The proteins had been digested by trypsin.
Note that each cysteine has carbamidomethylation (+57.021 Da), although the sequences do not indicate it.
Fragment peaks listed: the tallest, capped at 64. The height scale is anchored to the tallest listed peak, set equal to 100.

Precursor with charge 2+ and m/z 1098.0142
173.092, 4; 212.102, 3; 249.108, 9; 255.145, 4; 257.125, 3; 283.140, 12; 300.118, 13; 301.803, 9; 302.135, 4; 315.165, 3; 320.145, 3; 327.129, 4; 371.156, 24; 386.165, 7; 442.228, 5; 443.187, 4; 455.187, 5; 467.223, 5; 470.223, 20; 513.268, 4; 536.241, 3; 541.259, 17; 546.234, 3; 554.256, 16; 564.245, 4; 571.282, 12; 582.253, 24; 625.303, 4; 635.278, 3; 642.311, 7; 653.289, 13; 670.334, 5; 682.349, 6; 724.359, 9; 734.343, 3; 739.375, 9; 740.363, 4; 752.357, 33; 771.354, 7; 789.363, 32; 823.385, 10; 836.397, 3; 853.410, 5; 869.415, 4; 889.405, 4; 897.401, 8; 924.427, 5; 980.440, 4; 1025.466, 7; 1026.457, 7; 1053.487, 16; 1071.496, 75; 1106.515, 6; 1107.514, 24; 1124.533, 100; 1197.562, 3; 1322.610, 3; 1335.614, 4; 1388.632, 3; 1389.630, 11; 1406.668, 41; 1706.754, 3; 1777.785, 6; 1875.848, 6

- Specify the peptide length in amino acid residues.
  The peptide has 23 residues.

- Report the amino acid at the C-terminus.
  It is glutamate (E).

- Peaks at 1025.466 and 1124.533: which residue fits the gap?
  gap=99.067; residue=valine (V); residue mass=99.068

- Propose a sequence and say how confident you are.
  AGQEGKPNDQVPGGAPSDAVATE 0.99

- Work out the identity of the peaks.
  - 173.092: internal AT
- 212.102: internal PN
- 249.108: y2+
- 257.125: b3+
- 283.140: internal PGGA
- 300.118: internal PSD
- 302.135: y3-H2O+
- 315.165: internal EGK
- 320.145: y3+
- 327.129: internal PND
- 371.156: internal APSD
- 386.165: b4+
- 443.187: b5+
- 455.187: internal PNDQ
- 467.223: internal PGGAPS
- 470.223: internal PSDAV
- 541.259: internal PSDAVA
- 554.256: b6-NH3+
- 571.282: b6+
- 752.357: b16++
- 771.354: y8-H2O+
- 789.363: y8+
- 869.415: a9+
- 897.401: b9+
- 1025.466: b10+
- 1053.487: y12-H2O+
- 1071.496: y12+
- 1106.515: b11-H2O+
- 1107.514: b11-NH3+
- 1124.533: b11+
- 1335.614: b14+
- 1388.632: b15-H2O+
- 1389.630: b15-NH3+
- 1406.668: b15+
- 1875.848: b20+

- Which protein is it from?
  RRM domain-containing protein (SMACR_00702, A0A8S8ZWS9), residues 240 to 262.

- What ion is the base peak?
  m/z 1124.533 = b11+; the first 11 residues (AGQEGKPNDQV), charge 1+.

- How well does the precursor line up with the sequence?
  Referenced to the computed m/z of 1098.0142, the error is 0.0 ppm.